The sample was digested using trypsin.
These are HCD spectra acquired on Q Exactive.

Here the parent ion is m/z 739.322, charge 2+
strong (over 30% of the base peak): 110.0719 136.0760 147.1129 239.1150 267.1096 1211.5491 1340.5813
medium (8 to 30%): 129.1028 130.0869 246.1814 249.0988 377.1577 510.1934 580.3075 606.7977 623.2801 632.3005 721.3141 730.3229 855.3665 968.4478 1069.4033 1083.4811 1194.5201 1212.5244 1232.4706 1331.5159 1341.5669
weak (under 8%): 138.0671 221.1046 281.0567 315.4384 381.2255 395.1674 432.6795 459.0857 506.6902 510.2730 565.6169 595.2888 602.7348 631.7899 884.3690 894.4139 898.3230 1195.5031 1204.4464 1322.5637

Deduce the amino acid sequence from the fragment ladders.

The precursor appears at m/z 739.322 with charge 2+; its neutral mass is 1476.629 Da.

The y ions, taken from the C-terminus, build up from water plus a proton (19.018):
y1 147.1129: +128.0951 = K
y2 246.1814: +99.0685 = V
y ion 580.3075: +334.1261 = unidentified residues
y ion 855.3665: +275.0590 = tentatively C(+57.02) + D, order unknown
y ion 968.4478: +113.0813 = L/I
y ion 1083.4811: +115.0333 = a mass that would fit D
y ion 1211.5491: +128.0680 = Q
y ion 1340.5813: +129.0322 = E
From the last y ion to the intact peptide (MH+): 137.06 = H

b ladder, read from the N-terminal end, beginning with a proton (1.007):
b2 267.1096: +266.1023 = tentatively E + H, order unknown
b3 395.1674: +128.0578 = Q
b4 510.1934: +115.0260 = a mass that would fit D
b5 623.2801: +113.0867 = L/I
b7 898.3230: +275.0429 = tentatively C(+57.02) + D, order unknown
b ion 1069.4033: +171.0803 = tentatively G + N, order unknown
b ion 1232.4706: +163.0673 = Y
Step from the final b ion to the whole peptide (MH+ - H2O): 227.16 = tentatively A + R, or K + V, order unknown

The steps fix HEQ[gap 115.0260]L[gap 275.0429][gap 171.0803]YVK, where a mass stands for residues that they leave open. Each L may be isoleucine.

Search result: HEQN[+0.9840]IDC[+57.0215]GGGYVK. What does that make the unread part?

N[+0.9840] accounts for the 115.0260 gap (calc. 115.027).
DC[+57.0215] accounts for the 275.0429 gap (calc. 275.058).
GGG accounts for the 171.0803 gap (calc. 171.064).
Whole peptide: calculated 1476.630 Da, measured 1476.629.

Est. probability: 0.99
Peaks accounted for:
* 147.1129 = y1
* 246.1814 = y2
* 580.3075 = y6
* 855.3665 = y8
* 968.4478 = y9
* 1083.4811 = y10
* 1211.5491 = y11
* 1340.5813 = y12
* 267.1096 = b2
* 395.1674 = b3
* 510.1934 = b4
* 623.2801 = b5
* 898.3230 = b7
* 506.6902 = b9(2+)
* 1069.4033 = b10
* 1232.4706 = b11
* 1331.5159 = b12
* 129.1028 = y1-H2O
* 130.0869 = y1-NH3
* 1194.5201 = y11-NH3
* 1322.5637 = y12-H2O
* 249.0988 = b2-H2O
* 377.1577 = b3-H2O
* 239.1150 = a2
* 730.3229 = precursor-H2O(2+)
* 110.0719 = imm(H)
* 136.0760 = imm(Y)